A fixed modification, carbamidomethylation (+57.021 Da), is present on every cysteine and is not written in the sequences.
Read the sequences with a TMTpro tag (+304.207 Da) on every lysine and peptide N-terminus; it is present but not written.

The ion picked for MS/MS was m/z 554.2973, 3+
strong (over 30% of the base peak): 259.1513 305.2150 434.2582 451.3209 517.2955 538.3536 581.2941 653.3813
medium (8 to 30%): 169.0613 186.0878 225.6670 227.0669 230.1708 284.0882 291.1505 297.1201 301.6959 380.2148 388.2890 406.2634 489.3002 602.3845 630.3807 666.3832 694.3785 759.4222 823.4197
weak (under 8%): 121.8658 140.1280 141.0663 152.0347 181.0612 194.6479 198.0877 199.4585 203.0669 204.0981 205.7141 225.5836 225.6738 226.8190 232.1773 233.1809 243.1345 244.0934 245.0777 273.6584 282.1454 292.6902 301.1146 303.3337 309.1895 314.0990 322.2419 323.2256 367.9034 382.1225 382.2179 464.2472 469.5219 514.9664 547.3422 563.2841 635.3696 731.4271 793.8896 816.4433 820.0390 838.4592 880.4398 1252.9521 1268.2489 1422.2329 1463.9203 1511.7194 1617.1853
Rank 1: EM[Oxidation]LEGQDSK (confidence 99%)
Elemental formula: C57[13C]14H119N13[15N]4O25S; Calculated mass: 1659.8635 Da; Precursor mass error: +4.0 ppm; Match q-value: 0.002; Protein match: WD repeat-containing protein 37 (Wdr37, A0ABK0LE87); Protein's organism: Rattus norvegicus; Precursor neutral mass: 1659.870 Da; Order not shown by the fragments: none
Marked peaks:
- 186.0878: internal GQ
- 203.0669: internal DS
- 243.1345: internal LE
- 244.0934: internal QD
- 301.1146: internal GQD
- 305.2150: tag ion
- 382.2179: y4-H2O++
- 406.2634: a1
- 434.2582: b1
- 451.3209: y1
- 517.2955: b2-CH4SO
- 538.3536: y2
- 563.2841: b2-H2O
- 581.2941: b2
- 630.3807: b3-CH4SO
- 635.3696: y3-H2O
- 653.3813: y3
- 666.3832: a3
- 694.3785: b3
- 759.4222: b4-CH4SO
- 816.4433: b5-CH4SO
- 823.4197: b4
- 838.4592: y5
- 880.4398: b5

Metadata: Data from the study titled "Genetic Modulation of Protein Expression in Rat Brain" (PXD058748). The sample is from Rattus norvegicus. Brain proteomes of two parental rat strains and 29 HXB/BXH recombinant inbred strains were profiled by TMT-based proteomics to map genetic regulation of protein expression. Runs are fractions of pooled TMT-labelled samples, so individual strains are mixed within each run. Sample details: material: whole brain. The digesting enzyme was trypsin. How were the spectra acquired? On Orbitrap Fusion, using HCD.